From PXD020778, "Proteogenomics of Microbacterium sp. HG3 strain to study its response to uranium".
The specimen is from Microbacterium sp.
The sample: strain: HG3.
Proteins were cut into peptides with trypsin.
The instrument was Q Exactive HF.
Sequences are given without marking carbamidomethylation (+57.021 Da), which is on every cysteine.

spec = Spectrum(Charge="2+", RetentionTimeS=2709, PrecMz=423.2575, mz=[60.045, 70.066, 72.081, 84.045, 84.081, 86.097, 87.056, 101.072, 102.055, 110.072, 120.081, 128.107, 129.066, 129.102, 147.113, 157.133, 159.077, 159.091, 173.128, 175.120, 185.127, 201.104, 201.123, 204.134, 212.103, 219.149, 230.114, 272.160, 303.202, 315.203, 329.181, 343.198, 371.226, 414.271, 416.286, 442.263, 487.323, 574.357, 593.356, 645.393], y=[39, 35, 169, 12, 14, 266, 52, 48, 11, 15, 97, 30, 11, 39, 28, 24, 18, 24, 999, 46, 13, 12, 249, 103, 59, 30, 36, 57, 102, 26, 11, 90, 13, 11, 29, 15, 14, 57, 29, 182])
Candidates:
- SLASALVGK (99%)
Molecular formula: C37H68N10O12
Monoisotopic mass: 844.5018 Da
Precursor mass error: -1.6 ppm
Intensity explained: 83%
Backbone bonds with an ion: 7 of 8
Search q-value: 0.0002
Neutral mass: 844.500 Da
Peaks accounted for: 173.128 -> a_2; 86.097 -> immonium L/I; 201.123 -> b_2; 645.393 -> y_7; 72.081 -> immonium V; 204.134 -> y_2; 303.202 -> y_3; 343.198 -> internal LASA; 212.103 -> internal ASA-H2O; 574.357 -> y_6; 272.160 -> b_3; 129.102 -> y_1-H2O; 60.045 -> a_1; 230.114 -> internal ASA; 416.286 -> y_4; 147.113 -> y_1; 157.133 -> internal LA-CO; 159.077 -> internal AS; 84.081 -> immonium K-NH3; 487.323 -> y_5; 185.127 -> internal LA; 371.226 -> y_8-NH3²⁺